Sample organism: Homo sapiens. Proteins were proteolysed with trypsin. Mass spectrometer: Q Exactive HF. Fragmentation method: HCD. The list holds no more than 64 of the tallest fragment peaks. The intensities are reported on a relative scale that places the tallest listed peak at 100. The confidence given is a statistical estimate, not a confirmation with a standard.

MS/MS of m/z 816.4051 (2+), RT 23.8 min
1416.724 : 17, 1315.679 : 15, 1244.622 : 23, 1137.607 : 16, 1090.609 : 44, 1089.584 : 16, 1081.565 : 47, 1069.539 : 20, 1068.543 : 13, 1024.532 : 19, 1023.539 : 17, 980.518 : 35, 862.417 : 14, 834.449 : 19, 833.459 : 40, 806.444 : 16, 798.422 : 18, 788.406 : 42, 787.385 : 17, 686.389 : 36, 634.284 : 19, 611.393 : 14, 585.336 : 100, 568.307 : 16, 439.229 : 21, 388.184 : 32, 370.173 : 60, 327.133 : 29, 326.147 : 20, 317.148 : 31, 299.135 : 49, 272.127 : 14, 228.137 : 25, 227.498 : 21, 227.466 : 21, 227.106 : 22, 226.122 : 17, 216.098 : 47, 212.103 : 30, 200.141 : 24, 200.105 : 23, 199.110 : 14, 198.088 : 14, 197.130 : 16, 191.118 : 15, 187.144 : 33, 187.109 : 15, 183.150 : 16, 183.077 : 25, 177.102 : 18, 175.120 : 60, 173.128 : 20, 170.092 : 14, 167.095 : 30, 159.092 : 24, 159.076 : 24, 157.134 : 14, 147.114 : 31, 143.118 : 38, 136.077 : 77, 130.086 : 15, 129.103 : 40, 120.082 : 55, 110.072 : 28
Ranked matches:
1) [Carbamidomethyl]-TGTAYTFFTPNNIK | 0.80
Peak annotations: imm. F = 120.082; y_1-H2O = 129.103; y_1-NH3 = 130.086; imm. Y = 136.077; y_1 = 147.114; b_1 = 159.076; b_2-H2O = 198.088; int. TP = 199.110; int. NI-CO = 200.141; int. PN = 212.103; b_2 = 216.098; int. NI = 228.137; b_3-H2O = 299.135; b_3 = 317.148; int. PNN = 326.147; b_4-H2O = 370.173; b_4 = 388.184; int. PNNI = 439.229; y_5-NH3 = 568.307; y_5 = 585.336; b_6-H2O = 634.284; y_6 = 686.389; y_7 = 833.459; y_8 = 980.518; y_9 = 1081.565; y_10 = 1244.622; y_11 = 1315.679; y_12 = 1416.724